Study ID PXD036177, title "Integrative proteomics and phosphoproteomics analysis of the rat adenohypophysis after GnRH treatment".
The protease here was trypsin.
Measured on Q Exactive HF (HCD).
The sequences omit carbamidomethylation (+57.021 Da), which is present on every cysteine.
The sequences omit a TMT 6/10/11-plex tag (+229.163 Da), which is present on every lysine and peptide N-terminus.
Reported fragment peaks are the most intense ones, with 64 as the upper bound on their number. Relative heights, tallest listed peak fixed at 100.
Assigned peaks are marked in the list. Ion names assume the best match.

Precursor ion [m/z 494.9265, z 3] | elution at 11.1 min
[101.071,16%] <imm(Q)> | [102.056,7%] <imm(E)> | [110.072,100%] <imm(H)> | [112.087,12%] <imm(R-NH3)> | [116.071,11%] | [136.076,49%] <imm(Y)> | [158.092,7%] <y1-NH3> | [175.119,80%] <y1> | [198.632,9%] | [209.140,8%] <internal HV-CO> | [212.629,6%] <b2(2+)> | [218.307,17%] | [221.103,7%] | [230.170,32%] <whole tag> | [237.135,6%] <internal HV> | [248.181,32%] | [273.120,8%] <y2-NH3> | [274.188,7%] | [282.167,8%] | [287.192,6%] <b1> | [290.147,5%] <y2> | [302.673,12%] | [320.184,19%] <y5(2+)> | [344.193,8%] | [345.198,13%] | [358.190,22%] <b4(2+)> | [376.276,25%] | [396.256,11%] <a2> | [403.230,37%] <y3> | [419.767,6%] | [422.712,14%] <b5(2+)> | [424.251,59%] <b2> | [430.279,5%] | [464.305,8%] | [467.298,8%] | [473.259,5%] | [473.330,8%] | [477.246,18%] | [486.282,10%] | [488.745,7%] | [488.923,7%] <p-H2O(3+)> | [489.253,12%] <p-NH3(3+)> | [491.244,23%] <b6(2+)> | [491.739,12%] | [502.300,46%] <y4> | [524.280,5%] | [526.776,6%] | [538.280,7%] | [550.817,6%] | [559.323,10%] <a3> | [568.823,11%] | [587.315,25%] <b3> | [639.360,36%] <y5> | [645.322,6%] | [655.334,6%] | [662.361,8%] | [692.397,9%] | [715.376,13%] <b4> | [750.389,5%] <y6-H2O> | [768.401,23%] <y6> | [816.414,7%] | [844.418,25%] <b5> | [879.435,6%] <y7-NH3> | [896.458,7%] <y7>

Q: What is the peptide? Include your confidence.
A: GHYQEHVIDR 99%

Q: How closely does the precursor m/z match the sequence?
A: Calculation gives m/z 494.9265, hence an error of -0.1 ppm.

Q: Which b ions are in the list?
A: b1, b2, b3, b4, b5 and b6.

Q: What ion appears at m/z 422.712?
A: The ion observed at m/z 422.712 is b5(2+). It represents the first 5 residues (GHYQE), charge 2+.